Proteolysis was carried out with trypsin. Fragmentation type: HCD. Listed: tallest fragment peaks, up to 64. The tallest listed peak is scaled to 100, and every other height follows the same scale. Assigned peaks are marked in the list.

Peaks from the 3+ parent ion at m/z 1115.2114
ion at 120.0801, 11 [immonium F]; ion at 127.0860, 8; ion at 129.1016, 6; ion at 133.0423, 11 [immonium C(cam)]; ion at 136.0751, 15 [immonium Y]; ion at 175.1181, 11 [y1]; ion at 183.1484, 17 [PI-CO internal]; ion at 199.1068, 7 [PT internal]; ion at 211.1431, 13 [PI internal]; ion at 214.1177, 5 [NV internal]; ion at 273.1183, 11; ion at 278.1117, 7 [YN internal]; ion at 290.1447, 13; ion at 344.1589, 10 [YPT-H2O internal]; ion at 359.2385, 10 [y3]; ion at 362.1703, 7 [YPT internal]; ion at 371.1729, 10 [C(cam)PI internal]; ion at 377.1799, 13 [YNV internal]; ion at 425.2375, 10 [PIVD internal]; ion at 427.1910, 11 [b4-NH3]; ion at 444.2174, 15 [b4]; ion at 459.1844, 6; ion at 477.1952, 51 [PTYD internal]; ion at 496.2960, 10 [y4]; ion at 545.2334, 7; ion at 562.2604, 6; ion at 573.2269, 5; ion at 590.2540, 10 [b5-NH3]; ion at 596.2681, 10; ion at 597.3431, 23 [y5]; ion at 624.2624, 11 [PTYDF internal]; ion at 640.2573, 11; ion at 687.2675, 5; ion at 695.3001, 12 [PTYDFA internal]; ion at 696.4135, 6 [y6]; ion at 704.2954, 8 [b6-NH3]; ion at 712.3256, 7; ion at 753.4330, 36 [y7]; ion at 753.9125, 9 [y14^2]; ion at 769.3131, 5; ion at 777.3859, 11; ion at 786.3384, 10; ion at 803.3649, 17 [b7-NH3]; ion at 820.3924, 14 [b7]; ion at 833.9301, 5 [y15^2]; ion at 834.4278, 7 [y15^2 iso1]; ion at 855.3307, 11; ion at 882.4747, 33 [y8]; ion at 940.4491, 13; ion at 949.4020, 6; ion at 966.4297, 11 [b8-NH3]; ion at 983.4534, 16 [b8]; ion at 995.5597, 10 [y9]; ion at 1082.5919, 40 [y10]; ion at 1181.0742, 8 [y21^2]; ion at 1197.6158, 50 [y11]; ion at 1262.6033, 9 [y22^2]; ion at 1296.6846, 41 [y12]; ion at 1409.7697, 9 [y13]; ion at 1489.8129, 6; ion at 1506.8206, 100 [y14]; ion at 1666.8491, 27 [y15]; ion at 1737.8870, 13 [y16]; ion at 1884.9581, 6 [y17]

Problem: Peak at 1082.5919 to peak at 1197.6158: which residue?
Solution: That is a gap of 115.0239, so it matches aspartate (D) (residue mass 115.0269).

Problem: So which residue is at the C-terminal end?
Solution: Arginine, symbol R.

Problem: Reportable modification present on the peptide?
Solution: Yes. Modification list: carbamylation on the N-terminus and carbamidomethylation on C15.

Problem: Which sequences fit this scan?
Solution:
#1 (carb)-TGNKYNVYPTYDFAC(cam)PIVDSIEGVTHALR: almost certain, 98%

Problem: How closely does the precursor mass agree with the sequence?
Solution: With a calculated m/z of 1115.2066, the error comes to +4.3 ppm.

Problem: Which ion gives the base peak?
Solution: For m/z 1506.8206, the assignment is y14: the last 14 residues (PIVDSIEGVTHALR), charge 1+.

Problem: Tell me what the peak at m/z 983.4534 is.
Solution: m/z 983.4534 is assigned as b8, that is, the first 8 residues (TGNKYNVY), charge 1+.

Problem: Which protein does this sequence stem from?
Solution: Bifunctional glutamate/proline--tRNA ligase (EPRS1, P07814), residues 367 to 395.